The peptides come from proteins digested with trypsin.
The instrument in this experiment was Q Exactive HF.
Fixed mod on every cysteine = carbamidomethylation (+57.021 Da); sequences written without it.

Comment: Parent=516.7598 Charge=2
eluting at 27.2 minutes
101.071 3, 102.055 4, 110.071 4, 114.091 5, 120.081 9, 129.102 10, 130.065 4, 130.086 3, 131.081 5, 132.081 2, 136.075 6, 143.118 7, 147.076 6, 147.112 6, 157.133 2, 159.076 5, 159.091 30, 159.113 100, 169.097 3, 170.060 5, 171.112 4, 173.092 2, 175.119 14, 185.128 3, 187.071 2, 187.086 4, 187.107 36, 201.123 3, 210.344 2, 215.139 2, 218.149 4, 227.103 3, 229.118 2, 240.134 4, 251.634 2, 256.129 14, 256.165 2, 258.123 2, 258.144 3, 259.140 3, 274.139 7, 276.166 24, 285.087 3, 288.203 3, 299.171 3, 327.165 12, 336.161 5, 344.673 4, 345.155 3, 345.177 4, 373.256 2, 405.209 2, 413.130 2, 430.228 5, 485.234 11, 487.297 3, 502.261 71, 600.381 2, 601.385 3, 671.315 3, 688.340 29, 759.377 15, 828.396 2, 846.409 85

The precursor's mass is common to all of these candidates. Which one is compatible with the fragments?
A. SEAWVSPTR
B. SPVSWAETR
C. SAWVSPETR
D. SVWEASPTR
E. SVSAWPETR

The answer is E.

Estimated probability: 99%
Peak annotations: 175.12 -> y1; 276.17 -> y2; 405.21 -> y3; 502.26 -> y4; 251.63 -> y4++; 688.34 -> y5; 344.67 -> y5++; 759.38 -> y6; 846.41 -> y7; 187.11 -> b2; 274.14 -> b3; 345.18 -> b4; 259.14 -> y2-NH3; 485.23 -> y4-NH3; 671.32 -> y5-NH3; 336.16 -> y5-NH3++; 828.40 -> y7-H2O; 169.10 -> b2-H2O; 256.13 -> b3-H2O; 327.17 -> b4-H2O; 159.11 -> a2; 131.08 -> int SA-CO; 159.08 -> int SA; 227.10 -> int PE; 240.13 -> int VSA-H2O; 258.12 -> int AW; 258.14 -> int VSA; 345.16 -> int SAW; 102.06 -> E immonium; 159.09 -> W immonium